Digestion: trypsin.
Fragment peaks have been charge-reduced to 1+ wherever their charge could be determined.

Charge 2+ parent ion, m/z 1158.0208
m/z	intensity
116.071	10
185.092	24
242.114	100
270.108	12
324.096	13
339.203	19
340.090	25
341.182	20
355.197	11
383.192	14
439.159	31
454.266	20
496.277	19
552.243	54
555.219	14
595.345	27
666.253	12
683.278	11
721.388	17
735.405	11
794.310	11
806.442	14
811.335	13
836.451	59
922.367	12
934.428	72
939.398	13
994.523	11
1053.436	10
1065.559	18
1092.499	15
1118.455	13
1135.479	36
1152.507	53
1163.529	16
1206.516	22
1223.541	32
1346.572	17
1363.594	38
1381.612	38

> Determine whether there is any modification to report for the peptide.
Yep: phosphorylation on S21.

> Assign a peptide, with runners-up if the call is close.
GGYNYQQQNVAGTPDGILVGS[+79.9663]P
How sure: secure, 99%

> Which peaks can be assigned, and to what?
116.07 y1 | 185.09 y2-H3PO4 | 242.11 y3-H3PO4 | 270.11 internal-PDG | 324.10 internal-VGS[+79.9663] | 340.09 y3 | 341.18 y4-H3PO4 | 383.19 internal-PDGI | 439.16 y4 | 454.27 y5-H3PO4 | 496.28 internal-PDGIL | 552.24 y5 | 555.22 b5 | 595.35 internal-PDGILV | 666.25 b6-NH3 | 683.28 b6 | 794.31 b7-NH3 | 811.34 b7 | 836.45 y9-H3PO4 | 922.37 b8-NH3 | 934.43 y9 | 939.40 b8 | 994.52 y11-H3PO4 | 1053.44 b9 | 1065.56 y12-H3PO4 | 1092.50 y11 | 1135.48 b10-NH3 | 1152.51 b10 | 1163.53 y12 | 1206.52 b11-NH3 | 1223.54 b11 | 1363.59 b13-H2O | 1381.61 b13

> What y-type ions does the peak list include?
y1, y3, y4, y5, y9, y11 and y12.

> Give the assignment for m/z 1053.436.
The peak at m/z 1053.436 is b9: the first 9 residues (GGYNYQQQN), charge 1+.